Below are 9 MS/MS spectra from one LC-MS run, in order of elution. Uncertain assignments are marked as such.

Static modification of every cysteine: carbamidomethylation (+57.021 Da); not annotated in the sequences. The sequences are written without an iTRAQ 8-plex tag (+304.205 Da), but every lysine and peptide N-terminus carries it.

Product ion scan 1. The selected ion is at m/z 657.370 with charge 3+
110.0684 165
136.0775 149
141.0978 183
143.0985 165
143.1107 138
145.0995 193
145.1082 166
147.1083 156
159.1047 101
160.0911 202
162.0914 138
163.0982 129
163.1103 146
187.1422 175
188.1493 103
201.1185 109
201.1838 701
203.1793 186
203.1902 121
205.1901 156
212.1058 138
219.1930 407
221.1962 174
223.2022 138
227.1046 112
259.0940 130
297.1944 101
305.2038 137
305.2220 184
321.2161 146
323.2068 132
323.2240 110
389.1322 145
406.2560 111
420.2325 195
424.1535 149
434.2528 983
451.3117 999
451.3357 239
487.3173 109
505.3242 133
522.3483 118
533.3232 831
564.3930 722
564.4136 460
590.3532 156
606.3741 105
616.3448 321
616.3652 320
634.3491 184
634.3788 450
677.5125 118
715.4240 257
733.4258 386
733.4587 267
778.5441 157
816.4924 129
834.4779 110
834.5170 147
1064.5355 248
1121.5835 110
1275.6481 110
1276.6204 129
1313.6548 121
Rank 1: unknown

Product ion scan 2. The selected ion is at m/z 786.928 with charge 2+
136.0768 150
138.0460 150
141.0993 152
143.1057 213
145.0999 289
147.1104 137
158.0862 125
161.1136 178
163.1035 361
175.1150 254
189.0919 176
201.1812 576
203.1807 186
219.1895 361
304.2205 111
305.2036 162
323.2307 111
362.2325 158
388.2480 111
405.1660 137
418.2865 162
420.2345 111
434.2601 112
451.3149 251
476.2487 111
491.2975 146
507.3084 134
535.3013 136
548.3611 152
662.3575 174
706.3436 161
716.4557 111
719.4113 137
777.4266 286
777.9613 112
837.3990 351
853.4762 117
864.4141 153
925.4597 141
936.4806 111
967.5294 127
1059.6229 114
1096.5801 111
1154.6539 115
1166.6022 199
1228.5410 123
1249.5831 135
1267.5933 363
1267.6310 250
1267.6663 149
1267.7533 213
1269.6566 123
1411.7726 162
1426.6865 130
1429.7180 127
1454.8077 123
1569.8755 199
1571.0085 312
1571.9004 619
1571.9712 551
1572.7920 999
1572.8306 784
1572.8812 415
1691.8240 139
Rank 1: no confident match

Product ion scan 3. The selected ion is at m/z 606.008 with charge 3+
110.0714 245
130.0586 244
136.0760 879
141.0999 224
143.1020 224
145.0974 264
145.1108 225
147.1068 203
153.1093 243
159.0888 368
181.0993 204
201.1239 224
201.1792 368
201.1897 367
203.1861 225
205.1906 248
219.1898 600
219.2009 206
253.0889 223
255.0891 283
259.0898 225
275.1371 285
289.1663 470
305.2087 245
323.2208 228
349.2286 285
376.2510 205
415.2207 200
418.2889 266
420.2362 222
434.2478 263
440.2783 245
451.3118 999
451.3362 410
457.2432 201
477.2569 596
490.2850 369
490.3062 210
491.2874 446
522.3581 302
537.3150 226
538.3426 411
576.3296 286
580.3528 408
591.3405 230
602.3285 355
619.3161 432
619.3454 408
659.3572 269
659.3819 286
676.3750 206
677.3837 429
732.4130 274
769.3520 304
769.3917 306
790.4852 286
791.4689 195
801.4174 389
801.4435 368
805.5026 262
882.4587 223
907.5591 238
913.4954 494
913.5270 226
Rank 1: no reliable match

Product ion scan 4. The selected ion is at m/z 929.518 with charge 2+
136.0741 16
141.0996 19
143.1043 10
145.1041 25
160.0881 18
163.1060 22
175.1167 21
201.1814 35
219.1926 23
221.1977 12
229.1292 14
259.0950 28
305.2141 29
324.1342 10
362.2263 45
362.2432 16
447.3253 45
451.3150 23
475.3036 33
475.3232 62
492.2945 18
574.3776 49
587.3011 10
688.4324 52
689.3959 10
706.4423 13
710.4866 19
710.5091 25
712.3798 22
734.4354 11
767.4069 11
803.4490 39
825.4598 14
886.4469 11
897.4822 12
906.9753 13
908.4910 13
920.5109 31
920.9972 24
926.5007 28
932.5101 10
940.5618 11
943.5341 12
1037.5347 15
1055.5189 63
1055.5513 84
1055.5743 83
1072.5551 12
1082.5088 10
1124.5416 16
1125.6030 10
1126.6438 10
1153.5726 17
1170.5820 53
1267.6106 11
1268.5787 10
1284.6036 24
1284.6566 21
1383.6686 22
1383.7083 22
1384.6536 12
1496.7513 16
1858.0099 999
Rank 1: not identified

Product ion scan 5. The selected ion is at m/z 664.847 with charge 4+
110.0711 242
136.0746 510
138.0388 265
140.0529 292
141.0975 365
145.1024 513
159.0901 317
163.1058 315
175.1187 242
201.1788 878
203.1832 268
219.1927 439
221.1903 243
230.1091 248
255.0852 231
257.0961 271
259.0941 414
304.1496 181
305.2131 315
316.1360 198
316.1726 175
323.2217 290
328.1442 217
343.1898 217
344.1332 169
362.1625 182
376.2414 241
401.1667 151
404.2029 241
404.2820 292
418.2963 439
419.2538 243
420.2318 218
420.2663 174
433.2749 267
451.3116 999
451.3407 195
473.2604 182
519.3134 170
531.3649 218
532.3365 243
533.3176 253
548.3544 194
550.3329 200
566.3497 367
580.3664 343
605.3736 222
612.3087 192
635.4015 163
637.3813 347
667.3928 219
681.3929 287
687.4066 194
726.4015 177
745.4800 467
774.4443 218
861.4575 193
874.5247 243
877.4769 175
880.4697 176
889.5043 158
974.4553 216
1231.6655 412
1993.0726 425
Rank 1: unassigned

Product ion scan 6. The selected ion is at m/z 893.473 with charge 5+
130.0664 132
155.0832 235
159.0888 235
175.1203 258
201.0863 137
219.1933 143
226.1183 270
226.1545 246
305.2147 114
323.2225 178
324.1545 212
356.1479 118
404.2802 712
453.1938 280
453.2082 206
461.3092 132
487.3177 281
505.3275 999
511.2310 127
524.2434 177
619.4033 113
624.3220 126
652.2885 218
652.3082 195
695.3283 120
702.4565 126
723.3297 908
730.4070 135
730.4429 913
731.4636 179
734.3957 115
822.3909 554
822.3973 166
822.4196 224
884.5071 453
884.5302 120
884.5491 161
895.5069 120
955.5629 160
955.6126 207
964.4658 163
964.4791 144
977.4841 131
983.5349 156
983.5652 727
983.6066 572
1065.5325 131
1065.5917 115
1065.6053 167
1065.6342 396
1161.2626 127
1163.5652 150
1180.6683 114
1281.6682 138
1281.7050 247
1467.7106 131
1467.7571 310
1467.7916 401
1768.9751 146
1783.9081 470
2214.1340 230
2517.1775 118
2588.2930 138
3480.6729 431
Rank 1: unknown

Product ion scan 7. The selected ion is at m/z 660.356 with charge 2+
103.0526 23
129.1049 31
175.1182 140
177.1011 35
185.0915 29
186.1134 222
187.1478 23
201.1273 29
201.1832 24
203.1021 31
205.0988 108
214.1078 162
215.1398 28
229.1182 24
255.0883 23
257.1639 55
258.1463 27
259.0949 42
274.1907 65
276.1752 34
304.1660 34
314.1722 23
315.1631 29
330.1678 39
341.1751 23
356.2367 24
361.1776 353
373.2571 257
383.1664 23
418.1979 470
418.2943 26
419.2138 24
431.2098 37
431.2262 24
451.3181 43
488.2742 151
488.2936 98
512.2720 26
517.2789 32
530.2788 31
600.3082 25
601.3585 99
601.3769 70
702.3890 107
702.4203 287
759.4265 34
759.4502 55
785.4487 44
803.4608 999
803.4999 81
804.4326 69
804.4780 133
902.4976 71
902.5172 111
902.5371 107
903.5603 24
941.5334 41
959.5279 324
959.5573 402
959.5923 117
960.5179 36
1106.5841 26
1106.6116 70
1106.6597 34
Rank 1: none found

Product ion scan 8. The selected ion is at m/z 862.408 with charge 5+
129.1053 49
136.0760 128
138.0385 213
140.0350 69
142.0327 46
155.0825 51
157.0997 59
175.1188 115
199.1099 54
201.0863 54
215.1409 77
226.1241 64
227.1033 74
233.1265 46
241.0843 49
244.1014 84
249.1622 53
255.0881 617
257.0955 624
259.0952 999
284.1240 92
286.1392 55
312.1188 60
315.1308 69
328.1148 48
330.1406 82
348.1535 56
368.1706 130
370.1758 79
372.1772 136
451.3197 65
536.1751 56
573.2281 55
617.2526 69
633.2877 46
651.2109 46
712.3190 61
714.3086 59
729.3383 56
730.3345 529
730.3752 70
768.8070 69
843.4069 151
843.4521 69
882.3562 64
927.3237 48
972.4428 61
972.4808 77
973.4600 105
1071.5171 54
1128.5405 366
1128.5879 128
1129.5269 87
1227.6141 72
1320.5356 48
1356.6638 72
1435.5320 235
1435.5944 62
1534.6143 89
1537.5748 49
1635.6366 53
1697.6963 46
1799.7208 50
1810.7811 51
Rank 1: unassigned

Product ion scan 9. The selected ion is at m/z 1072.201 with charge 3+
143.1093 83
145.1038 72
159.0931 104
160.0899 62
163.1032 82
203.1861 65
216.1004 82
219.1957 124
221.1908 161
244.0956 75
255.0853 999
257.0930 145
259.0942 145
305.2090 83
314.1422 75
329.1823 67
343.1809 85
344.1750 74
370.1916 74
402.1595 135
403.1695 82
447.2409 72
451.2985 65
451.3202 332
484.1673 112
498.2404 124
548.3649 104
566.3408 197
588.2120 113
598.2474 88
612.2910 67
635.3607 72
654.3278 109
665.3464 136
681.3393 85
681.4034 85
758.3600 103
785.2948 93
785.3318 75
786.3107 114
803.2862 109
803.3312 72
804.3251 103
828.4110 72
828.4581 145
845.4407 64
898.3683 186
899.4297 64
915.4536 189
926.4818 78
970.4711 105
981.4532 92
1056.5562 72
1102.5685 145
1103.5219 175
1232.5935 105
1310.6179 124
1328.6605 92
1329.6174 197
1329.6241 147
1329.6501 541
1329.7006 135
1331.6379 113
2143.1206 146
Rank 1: unassigned

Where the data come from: Organism of origin: Arachis hypogaea. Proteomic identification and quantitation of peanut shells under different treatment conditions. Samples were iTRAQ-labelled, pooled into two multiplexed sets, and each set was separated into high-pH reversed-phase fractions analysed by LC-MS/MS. Sample details: run type: fraction series; material: shell; extract: high-pH reversed-phase peptide fraction; itraq channels: mixed treatment conditions. Proteins were subjected to digestion with trypsin. Instrument: TripleTOF 5600.